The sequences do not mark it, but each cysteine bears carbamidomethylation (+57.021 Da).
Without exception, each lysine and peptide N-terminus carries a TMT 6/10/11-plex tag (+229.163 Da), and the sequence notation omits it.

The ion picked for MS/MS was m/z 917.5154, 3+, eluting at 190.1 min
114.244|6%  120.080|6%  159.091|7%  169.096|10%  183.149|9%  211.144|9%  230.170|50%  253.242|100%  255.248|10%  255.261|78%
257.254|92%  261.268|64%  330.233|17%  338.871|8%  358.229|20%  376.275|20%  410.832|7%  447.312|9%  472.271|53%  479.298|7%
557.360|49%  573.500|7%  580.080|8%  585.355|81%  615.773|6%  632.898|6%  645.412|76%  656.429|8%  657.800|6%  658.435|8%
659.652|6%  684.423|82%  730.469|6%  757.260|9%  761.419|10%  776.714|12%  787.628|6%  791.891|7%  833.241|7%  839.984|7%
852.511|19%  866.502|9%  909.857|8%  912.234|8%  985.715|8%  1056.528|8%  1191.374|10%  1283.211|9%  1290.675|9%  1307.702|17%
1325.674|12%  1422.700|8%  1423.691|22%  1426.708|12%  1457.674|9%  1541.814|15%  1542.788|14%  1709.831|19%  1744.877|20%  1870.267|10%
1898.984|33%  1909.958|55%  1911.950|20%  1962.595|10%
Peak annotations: 120.080 (imm(F)), 230.170 (intact tag), 330.233 (a1), 358.229 (b1), 376.275 (y1), 447.312 (y2), 472.271 (b2), 557.360 (a3), 585.355 (b3), 645.412 (y4), 656.429 (a4), 684.423 (b4), 852.511 (b6), 1290.675 (y9-17), 1307.702 (y9), 1541.814 (y11)
Peptide call: QNLVPAPIFSFYLDRDPTAK (confidence 0.99)
Mods: only the fixed ones
Chemical formula: C123[13C]8H202N28[15N]2O34
Monoisotopic mass: 2749.5209 Da
Matched intensity: 39%
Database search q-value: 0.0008
Source protein: Cathepsin D (MGAL_10B023626, A0A8B6D4C8)
Protein positions: 200-219
Protein's organism: Mytilus galloprovincialis
Order not shown by the fragments: P5-A6, P7-F9, S10-F11, Y12-D16, P17-T18

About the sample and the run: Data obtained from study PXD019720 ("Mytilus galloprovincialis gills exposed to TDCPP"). organism=Mytilus galloprovincialis. The sample: run type: fraction series; material: gills; mixed conditions: control, solvent control (acetone) and TDCPP 10 µg/L at 7 and 28 days; extract: high pH reversed-phase peptide fraction; fraction: fraction 8. The digest was prepared with trypsin. Instrument: LTQ Orbitrap Elite.